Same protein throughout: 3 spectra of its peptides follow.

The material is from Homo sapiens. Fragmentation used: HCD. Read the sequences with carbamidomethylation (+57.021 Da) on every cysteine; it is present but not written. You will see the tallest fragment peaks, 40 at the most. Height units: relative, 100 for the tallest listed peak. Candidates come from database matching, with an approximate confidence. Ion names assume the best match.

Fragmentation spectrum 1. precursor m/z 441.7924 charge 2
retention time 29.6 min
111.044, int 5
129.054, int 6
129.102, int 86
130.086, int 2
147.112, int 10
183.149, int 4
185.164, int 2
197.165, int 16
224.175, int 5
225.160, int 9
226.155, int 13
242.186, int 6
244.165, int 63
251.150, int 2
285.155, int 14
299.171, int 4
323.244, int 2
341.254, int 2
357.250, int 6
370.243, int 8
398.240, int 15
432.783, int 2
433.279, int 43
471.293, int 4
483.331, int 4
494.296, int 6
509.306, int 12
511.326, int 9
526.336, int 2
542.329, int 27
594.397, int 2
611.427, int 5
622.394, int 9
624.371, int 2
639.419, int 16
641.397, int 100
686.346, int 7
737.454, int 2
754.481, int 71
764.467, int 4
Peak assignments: 641.40 y6, 129.10 y1-18, 754.48 y7, 244.17 y2, 433.28 parent-17^2, 542.33 y5, 639.42 b6, 398.24 int LVAN, 285.16 int VAN, 226.16 y2-18, 509.31 b5-17, 147.11 y1, 622.39 b6-17, 225.16 b2-17, 242.19 b2, 357.25 y3, 611.43 a6, 224.18 b2-18, 471.29 y4, 299.17 int ANL, 341.25 b3, 130.09 y1-17, 737.45 y7-17, 323.24 b3-18, 432.78 parent-18^2, 526.34 b5, 624.37 y6-17
Candidate: KLVANLPK
Confidence in the match: 0.99

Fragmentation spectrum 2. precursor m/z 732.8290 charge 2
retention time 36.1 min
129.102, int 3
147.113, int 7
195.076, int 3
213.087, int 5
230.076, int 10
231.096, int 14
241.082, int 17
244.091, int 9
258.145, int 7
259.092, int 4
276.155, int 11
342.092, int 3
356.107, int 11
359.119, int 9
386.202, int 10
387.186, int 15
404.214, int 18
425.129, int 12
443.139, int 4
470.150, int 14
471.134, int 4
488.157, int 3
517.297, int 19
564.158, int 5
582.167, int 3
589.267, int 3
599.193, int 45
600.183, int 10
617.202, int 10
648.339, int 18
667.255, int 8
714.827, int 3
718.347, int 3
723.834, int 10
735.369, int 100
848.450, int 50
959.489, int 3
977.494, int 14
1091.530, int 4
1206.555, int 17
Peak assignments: 735.37 y6, 848.45 y7, 599.19 b5-18, 517.30 y4, 648.34 y5, 404.21 y3, 241.08 b2-18, 1206.56 y10, 387.19 y3-17, 977.49 y8, 231.10 a2, 470.15 b4-18, 356.11 b3-18, 276.16 y2, 600.18 b5-17, 386.20 y3-18, 617.20 b5, 230.08 int DN, 244.09 int NE, 359.12 int EDN, 147.11 y1, 258.15 y2-18, 259.09 b2, 471.13 b4-17, 1091.53 y9, 488.16 b4, 129.10 y1-18, 959.49 y8-18, 718.35 y6-17
Candidate: EEDNEISMLQEK
Confidence in the match: 0.99

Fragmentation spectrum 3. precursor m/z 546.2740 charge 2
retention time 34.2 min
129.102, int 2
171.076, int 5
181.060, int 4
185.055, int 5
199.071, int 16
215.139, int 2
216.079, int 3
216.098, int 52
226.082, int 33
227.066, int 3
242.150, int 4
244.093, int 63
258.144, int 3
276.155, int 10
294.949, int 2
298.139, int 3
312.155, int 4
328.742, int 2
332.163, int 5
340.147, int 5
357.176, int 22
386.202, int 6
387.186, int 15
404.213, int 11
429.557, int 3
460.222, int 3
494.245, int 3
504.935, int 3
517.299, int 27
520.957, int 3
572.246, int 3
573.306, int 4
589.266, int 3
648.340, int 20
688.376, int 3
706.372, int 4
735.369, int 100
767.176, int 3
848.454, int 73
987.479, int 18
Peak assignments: 735.37 y6, 848.45 y7, 244.09 b2, 216.10 a2, 226.08 b2-18, 517.30 y4, 357.18 b3, 648.34 y5, 387.19 y3-17, 404.21 y3, 276.16 y2, 386.20 y3-18, 332.16 int ISM, 340.15 b3-17, 242.15 int LQ, 258.14 y2-18, 460.22 int SMLQ, 227.07 b2-17, 129.10 y1-18
Candidate: NEISMLQEK
Confidence in the match: 0.99

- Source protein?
  Kit ligand (KITLG, P21583).

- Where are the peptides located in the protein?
  KLVANLPK (42-49), EEDNEISMLQEK (255-266), NEISMLQEK (258-266).

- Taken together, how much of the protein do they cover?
  Of the 273 residues in the protein, the peptides cover 20, or 7%.